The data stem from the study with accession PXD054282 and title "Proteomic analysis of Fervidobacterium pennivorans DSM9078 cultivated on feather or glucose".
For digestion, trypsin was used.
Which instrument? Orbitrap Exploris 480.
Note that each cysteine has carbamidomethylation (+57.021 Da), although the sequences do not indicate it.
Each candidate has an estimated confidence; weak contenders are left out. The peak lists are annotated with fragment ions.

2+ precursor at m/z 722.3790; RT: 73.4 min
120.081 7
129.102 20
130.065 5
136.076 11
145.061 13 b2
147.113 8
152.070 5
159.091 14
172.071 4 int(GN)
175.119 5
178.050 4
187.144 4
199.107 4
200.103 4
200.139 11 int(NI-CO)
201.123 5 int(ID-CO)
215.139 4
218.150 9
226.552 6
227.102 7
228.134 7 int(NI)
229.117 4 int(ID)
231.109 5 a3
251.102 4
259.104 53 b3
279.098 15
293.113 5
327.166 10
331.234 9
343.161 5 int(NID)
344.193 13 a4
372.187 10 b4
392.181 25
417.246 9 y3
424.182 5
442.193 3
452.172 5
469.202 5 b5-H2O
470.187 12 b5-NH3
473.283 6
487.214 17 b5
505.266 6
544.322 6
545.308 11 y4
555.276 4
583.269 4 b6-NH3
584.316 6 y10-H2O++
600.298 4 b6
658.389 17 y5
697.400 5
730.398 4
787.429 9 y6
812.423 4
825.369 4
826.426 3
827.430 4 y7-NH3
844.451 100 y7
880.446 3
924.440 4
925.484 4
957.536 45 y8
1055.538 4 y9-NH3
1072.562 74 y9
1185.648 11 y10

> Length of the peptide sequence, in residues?
Residue count: 13.

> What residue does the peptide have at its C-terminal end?
E (glutamate).

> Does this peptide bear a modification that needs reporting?
No.

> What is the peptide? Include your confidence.
1. SGNIDIGELQRLE, 90%